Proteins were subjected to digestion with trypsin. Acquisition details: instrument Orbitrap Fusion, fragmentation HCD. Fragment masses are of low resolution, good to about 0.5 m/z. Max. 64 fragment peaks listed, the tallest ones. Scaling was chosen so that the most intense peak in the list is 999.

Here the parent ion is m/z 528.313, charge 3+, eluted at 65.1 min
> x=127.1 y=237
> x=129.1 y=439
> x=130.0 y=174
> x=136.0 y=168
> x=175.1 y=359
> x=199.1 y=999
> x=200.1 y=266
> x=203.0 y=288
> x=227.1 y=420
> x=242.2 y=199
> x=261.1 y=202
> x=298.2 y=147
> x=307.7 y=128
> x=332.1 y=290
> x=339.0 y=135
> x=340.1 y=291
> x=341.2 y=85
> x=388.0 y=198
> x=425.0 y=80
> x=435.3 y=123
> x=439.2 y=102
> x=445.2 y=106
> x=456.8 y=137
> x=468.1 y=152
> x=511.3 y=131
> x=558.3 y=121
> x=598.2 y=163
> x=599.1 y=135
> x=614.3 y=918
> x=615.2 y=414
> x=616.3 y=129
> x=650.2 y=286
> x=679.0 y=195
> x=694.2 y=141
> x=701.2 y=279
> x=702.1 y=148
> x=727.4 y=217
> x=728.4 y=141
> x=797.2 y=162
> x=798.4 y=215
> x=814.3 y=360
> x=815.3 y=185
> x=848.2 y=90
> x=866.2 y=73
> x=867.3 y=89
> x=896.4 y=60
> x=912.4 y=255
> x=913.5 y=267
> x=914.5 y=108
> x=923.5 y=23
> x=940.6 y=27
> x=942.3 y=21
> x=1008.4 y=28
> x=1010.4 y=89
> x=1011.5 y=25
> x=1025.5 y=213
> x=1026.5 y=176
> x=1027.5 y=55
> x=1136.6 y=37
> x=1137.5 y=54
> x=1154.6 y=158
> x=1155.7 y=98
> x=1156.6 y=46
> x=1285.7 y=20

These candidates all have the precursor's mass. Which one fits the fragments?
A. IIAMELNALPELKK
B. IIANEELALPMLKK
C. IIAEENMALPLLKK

Choice A (IIAMELNALPELKK). Count of matched b and y ions: 14 for A, 7 for B and 9 for C.

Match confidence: very strong
Identified fragments: [(129.1, "y(1)-H2O"), (199.1, "a(2)"), (227.1, "b(2)"), (298.2, "b(3)"), (307.7, "y(5) 2+"), (388.0, "y(3)"), (456.8, "y(8) 2+"), (558.3, "b(5)"), (598.2, "b(11) 2+"), (614.3, "y(5)"), (615.2, "y(5) 13C"), (679.0, "y(12) 2+"), (727.4, "y(6)"), (798.4, "y(7)"), (912.4, "y(8)"), (1008.4, "y(9)-NH3"), (1025.5, "y(9)"), (1026.5, "y(9) 13C"), (1136.6, "y(10)-H2O"), (1137.5, "y(10)-NH3"), (1154.6, "y(10)"), (1155.7, "y(10) 13C"), (1285.7, "y(11)")]